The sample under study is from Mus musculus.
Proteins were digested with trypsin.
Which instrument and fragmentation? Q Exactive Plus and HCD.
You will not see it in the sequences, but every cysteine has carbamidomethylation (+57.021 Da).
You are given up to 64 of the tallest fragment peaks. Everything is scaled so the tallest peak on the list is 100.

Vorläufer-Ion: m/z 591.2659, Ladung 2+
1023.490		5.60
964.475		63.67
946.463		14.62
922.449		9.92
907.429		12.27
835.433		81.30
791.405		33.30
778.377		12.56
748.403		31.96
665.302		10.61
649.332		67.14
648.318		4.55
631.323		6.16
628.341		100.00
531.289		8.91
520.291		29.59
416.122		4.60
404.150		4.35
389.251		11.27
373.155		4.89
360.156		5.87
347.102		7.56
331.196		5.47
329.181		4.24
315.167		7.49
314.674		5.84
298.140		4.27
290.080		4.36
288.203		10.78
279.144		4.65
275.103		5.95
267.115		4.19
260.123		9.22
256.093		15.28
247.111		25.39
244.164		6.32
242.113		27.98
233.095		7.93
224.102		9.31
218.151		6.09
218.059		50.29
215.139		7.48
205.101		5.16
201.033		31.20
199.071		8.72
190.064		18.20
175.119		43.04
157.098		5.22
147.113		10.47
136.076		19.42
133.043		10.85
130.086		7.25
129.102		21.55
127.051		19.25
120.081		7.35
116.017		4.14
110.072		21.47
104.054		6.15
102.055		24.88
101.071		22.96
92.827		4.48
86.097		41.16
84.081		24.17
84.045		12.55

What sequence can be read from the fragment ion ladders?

From precursor m/z 591.2659 and charge 2+, the neutral mass comes to 1180.517 Da.

From the C-terminus, the y series, with water plus one proton (19.018) as its origin:
y1 175.119: +156.101 = R
y2 288.203: +113.084 = L/I
y3 389.251: +101.048 = T
y4 520.291: +131.040 = M
y5 649.332: +129.041 = E
y6 748.403: +99.071 = V
y7 835.433: +87.030 = S
y8 964.475: +129.042 = E
Mass difference, last y ion to MH+: 217.05 = a gap that fits C(+57.02) + G (order open)

b series, reading in from the N-terminus, initial value a proton (1.007):
b2 218.059: +217.052 = a gap that fits C(+57.02) + G (order open)
b3 347.102: +129.043 = E

Partial sequence: <gap 217.052>ESVEMTLR. Any L could be I.

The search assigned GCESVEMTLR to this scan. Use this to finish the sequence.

GC[Carbamidomethyl] accounts for the 217.052 gap (calc. 217.052).
Total: 1180.522 Da calculated, 1180.517 Da from the precursor.

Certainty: 99%
Peaks accounted for:
mz,ion
175.12,y1+
288.20,y2+
389.25,y3+
520.29,y4+
649.33,y5+
748.40,y6+
835.43,y7+
964.48,y8+
218.06,b2+
347.10,b3+
631.32,y5-H2O+
946.46,y8-H2O+
416.12,b4-H2O+
190.06,a2+
205.10,int. MT-CO
215.14,int. TL
233.10,int. MT
290.08,int. CE
360.16,int. VEM
84.05,imm E-H2O
86.10,imm L/I
102.06,imm E
104.05,imm M
133.04,imm C(cam)